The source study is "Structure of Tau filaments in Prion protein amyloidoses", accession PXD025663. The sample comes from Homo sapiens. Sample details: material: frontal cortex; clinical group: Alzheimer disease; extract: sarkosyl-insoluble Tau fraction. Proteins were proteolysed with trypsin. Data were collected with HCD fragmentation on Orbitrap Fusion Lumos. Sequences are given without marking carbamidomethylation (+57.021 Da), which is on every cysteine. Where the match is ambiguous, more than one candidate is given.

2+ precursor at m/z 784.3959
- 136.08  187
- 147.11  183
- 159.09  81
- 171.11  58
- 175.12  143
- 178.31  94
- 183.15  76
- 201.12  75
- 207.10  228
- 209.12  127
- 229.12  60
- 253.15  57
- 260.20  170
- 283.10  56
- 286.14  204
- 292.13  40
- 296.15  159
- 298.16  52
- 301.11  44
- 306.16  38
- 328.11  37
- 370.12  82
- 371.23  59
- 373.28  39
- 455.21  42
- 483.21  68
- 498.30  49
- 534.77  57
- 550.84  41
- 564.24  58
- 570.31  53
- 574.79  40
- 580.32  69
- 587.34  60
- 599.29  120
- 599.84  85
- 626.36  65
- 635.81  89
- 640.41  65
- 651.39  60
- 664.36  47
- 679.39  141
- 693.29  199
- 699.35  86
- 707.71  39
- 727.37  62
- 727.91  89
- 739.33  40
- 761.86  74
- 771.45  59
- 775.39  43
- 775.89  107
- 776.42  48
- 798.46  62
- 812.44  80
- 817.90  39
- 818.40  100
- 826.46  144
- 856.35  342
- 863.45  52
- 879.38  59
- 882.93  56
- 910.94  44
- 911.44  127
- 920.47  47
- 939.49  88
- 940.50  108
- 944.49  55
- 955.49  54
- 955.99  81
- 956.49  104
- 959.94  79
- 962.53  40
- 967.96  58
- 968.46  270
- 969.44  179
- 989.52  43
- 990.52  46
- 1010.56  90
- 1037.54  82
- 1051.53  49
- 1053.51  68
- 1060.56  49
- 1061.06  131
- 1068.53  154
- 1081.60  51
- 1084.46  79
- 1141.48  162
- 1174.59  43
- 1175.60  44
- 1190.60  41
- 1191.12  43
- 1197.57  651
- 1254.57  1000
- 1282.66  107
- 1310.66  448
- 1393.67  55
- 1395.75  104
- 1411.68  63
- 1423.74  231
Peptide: (pyro)-QEELQQLEQQRR [very high]
Mods: cyclisation to pyroglutamate on the N-terminus
Mass error: +1.4 ppm
Intensity explained: 10%
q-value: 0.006
Protein match: Plectin (PLEC, Q15149)
Organism: Homo sapiens
Observed mass: 1566.777 Da
What each peak is:
| m/z | ion |
|---|---|
| 175.12 | y1 |
| 587.34 | y4 |
| 599.84 | y9++ |
| 664.36 | y10++ |
| 370.12 | b3 |
| 483.21 | b4 |
| 739.33 | b6 |
| 1393.67 | b11 |
| 570.31 | y4-NH3 |
| 699.35 | y5-NH3 |
| 812.44 | y6-NH3 |
| 940.50 | y7-NH3 |
| 455.21 | a4 |
| 775.39 | p-H2O++ |
| 775.89 | p-NH3++ |